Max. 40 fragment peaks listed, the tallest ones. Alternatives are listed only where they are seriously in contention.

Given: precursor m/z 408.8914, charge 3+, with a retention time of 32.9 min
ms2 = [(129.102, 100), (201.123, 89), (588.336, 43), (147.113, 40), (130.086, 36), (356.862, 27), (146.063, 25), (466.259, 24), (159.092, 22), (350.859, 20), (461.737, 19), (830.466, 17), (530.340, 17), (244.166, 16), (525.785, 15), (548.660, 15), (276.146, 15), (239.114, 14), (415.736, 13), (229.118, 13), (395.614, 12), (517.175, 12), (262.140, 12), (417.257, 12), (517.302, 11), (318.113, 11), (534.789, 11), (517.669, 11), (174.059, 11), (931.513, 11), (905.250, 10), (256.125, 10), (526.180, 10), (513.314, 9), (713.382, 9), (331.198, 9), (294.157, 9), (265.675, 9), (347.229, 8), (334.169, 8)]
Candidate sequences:
1) GVHTGGWLRNK (prob. 99%)
Molecular formula: C54H85N19O14 | Precursor mass error: +0.0 ppm | Share of listed intensity explained: 51% | Bonds covered: 6 of 10 | Species: Trichoplusia ni | Measured neutral mass: 1223.652 Da | Order not shown by the fragments: G1-V2, G5-W7, R9-N10
Explained peaks:
a2	129.10
y1	147.11
y1-NH3	130.09
y9+++	356.86
y8++	466.26
imm. W	159.09
y7	830.47
y4	530.34
y9-H2O++	525.79
b3-H2O	276.15
internal HT	239.11
y7++	415.74
y3	417.26
y9++	534.79
y8	931.51
y4-NH3	513.31
b3	294.16
y4++	265.68

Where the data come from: The origin of the sample is Trichoplusia ni. Conditions of this sample: strain: High Five cells; material: purified recombinant human UBR4/KCMF1/CALM1 complex with copurified insect proteins; extract: HisTrap affinity and size-exclusion purification. The digestion used trypsin. The mass spectrometer used was Orbitrap Exploris 480, with HCD as the fragmentation method.